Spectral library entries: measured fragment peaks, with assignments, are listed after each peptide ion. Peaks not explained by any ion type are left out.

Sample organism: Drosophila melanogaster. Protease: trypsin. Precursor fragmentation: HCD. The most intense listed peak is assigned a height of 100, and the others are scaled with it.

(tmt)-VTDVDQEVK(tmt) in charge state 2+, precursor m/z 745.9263
101.071 -> 3 (imm Q)
215.103 -> 3 (DV internal)
217.082 -> 6 (TD internal)
230.170 -> 100 (intact tag)
244.093 -> 5 (DQ internal)
301.243 -> 29 (a1)
329.238 -> 20 (b1)
376.276 -> 20 (y1)
430.286 -> 7 (b2)
475.345 -> 9 (y2)
545.314 -> 46 (b3)
604.387 -> 5 (y3)
644.381 -> 7 (b4)
732.446 -> 6 (y4)
759.410 -> 14 (b5)
887.470 -> 5 (b6)
946.542 -> 4 (y6)
1016.510 -> 3 (b7)
ID confidence: high

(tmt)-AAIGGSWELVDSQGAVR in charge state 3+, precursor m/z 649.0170
112.087 -> 3 (imm R-NH3)
143.118 -> 4 (IG-CO internal)
158.093 -> 8 (y1-NH3)
159.092 -> 100 (imm W)
171.113 -> 3 (IG internal)
175.119 -> 36 (y1)
186.088 -> 3 (QG internal)
215.104 -> 3 (VD internal)
215.139 -> 6 (EL-CO internal)
216.099 -> 4 (SQ internal)
228.135 -> 3 (IGG internal)
230.170 -> 23 (intact tag)
243.134 -> 3 (EL internal)
246.124 -> 3 (SW-CO internal)
257.161 -> 7 (y2-NH3)
273.120 -> 4 (SQG internal)
273.213 -> 3 (a1)
274.119 -> 4 (SW internal)
274.188 -> 4 (y2)
301.207 -> 9 (b1)
316.130 -> 4 (WE internal)
344.157 -> 3 (SQGA internal)
344.251 -> 4 (a2)
372.245 -> 19 (b2)
385.221 -> 3 (y4-NH3)
388.147 -> 2 (DSQG internal)
402.247 -> 13 (y4)
457.336 -> 4 (a3)
485.330 -> 21 (b3)
530.307 -> 5 (y5)
542.351 -> 11 (b4)
599.373 -> 27 (b5)
617.338 -> 37 (y6)
658.411 -> 15 (a6)
668.395 -> 17 (b6-H2O)
686.406 -> 56 (b6)
714.356 -> 4 (y7-H2O)
732.365 -> 39 (y7)
813.423 -> 3 (y8-H2O)
831.434 -> 23 (y8)
854.474 -> 4 (b7-H2O)
944.519 -> 12 (y9)
945.522 -> 12 (y9 isotope)
973.532 -> 4 (a8)
1001.529 -> 20 (b8)
1002.532 -> 20 (b8 isotope)
1073.561 -> 3 (y10)
ID confidence: high